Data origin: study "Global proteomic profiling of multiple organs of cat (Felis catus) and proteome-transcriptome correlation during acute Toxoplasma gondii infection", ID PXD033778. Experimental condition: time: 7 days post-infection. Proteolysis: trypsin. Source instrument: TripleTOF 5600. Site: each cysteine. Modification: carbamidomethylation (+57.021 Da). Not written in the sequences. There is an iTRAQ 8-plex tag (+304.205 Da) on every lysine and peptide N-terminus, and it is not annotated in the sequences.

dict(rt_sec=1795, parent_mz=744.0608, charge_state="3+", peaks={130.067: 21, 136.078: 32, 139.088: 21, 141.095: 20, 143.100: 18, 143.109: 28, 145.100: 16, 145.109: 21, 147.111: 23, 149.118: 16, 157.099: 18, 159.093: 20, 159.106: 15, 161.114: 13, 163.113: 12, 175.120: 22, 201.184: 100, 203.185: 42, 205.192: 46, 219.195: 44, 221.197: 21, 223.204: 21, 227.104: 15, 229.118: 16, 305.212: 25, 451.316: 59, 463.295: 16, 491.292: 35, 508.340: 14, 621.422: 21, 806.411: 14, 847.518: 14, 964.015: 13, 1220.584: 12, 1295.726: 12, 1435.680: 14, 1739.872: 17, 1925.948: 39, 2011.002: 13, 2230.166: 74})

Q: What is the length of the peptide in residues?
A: A total of 12 residues.

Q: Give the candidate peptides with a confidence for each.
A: WWEEERYPEGIK
Estimated confidence: secure
Next best: nothing close

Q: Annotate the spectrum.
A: 159.093 imm W, 305.212 intact tag, 451.316 y_1, 463.295 a_1, 491.292 b_1, 621.422 y_3, 806.411 b_3, 847.518 y_5, 1220.584 b_6, 1295.726 y_8, 1739.872 y_11, 2230.166 p

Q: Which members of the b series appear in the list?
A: b1, b3 and b6.

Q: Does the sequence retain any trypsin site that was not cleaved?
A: No cut occurred after R6, so the count is 1.

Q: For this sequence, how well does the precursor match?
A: The theoretical value, m/z 744.0633, yields a relative error of -3.3 ppm.

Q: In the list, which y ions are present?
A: y1, y3, y5, y8 and y11.